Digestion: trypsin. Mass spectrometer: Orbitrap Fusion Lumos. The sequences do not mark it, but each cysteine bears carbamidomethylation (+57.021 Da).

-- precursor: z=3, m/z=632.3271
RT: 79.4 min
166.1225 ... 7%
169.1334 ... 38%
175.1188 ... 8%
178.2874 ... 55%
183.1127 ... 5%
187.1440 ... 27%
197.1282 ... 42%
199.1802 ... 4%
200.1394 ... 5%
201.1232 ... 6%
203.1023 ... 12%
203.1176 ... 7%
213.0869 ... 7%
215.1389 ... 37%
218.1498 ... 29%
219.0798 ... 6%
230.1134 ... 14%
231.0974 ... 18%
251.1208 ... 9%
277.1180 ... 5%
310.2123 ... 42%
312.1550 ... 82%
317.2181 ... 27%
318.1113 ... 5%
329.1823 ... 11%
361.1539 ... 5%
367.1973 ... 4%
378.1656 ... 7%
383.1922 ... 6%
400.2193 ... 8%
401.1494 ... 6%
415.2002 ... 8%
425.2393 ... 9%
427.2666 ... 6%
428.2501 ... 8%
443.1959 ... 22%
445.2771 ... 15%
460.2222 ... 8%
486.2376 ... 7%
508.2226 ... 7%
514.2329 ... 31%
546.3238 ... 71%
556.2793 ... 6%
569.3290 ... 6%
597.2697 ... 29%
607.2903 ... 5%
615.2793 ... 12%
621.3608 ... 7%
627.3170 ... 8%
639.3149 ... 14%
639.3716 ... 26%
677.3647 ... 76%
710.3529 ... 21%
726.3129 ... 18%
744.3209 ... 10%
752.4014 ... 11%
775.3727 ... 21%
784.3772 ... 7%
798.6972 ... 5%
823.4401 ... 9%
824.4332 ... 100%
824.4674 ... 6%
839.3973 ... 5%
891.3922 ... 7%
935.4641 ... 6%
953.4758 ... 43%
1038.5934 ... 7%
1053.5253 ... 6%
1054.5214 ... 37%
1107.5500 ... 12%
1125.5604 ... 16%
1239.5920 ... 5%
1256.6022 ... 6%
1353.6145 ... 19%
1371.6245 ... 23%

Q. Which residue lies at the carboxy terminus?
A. Lysine (K).

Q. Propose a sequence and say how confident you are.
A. LTIPVDMATEFMTQVAK
Certainty: very high, 99%
Close rivals: none found

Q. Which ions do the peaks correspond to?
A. 824.4332 [y7+]; 312.1550 [internal PVD]; 677.3647 [y6+]; 546.3238 [y5+]; 953.4758 [y8+]; 310.2123 [b3-H2O+]; 197.1282 [b2-H2O+]; 215.1389 [b2+]; 1054.5214 [y9+]; 514.2329 [internal PVDMA]; 218.1498 [y2+]; 187.1440 [a2+]; 317.2181 [y3+]; 639.3716 [b6+]; 1371.6245 [y12+]; 443.1959 [internal PVDM]; 775.3727 [y14-H2O++]; 1353.6145 [y12-H2O+]; 231.0974 [internal TE]; 1125.5604 [y10+]; 445.2771 [y4+]; 230.1134 [internal TQ]; 203.1023 [internal TE-CO]; 1107.5500 [y10-H2O+]; 615.2793 [internal PVDMAT]; 752.4014 [b7-H2O+]; 329.1823 [internal TQV]; 823.4401 [b8-H2O+]; 425.2393 [internal IPVD]; 460.2222 [internal MTQV]; 428.2501 [y4-NH3+]; 400.2193 [internal TQVA]; 621.3608 [b6-H2O+]; 508.2226 [internal FMTQ]; 213.0869 [internal TE-H2O]; 378.1656 [internal TEF]; 784.3772 [y14++]; 427.2666 [y4-H2O+]; 1053.5253 [b10-H2O+]; 935.4641 [y8-H2O+]; 1256.6022 [y11+]; 201.1232 [y2-NH3+]; 200.1394 [y2-H2O+]; 277.1180 [internal EF]; 318.1113 [internal DMA]; 361.1539 [internal MTQ]

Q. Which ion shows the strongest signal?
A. Ion: y7+. m/z: 824.4332. Corresponds to the last 7 residues (FMTQVAK), charge 1+.